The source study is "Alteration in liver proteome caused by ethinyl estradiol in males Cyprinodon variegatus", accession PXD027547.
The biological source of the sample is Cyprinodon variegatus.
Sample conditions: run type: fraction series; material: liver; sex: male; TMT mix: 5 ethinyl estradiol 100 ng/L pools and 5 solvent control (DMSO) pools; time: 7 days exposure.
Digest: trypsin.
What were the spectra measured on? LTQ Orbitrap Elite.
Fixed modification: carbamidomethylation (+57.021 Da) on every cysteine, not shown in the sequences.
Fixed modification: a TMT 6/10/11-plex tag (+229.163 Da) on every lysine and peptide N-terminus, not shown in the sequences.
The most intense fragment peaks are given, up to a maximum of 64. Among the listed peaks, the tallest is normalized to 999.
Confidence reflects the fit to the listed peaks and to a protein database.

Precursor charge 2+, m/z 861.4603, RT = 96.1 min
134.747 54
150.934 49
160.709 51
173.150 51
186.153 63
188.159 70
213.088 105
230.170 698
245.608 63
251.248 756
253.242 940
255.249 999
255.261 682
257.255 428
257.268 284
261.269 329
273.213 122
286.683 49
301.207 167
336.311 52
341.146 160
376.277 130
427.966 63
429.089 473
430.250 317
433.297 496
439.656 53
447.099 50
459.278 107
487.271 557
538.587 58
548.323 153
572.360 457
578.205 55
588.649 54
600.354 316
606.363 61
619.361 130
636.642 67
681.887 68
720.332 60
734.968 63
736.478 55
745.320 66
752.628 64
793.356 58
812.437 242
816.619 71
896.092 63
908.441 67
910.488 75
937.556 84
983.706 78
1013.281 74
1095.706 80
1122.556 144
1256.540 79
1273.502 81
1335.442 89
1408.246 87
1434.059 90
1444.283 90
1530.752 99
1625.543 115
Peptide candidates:
1. AEGLPDQYADGK: 99%
Modified residues: only the fixed ones
Chemical formula: C70[13C]8H122N16[15N]2O25
Calculated monoisotopic mass: 1720.9038 Da
Error: +1.3 ppm
Share of listed intensity explained: 36%
Cleavages seen: 9 of 11
Taxon: Cyprinodon variegatus
Precursor neutral mass: 1720.906 Da
Identified fragments:
* 230.170 = intact tag
* 487.271 = b3
* 433.297 = y2
* 572.360 = a4
* 430.250 = b2
* 600.354 = b4
* 812.437 = b6
* 301.207 = b1
* 341.146 = int(PDQ)
* 548.323 = y3
* 1122.556 = y8
* 619.361 = y4
* 376.277 = y1
* 273.213 = a1
* 459.278 = a3
* 910.488 = y6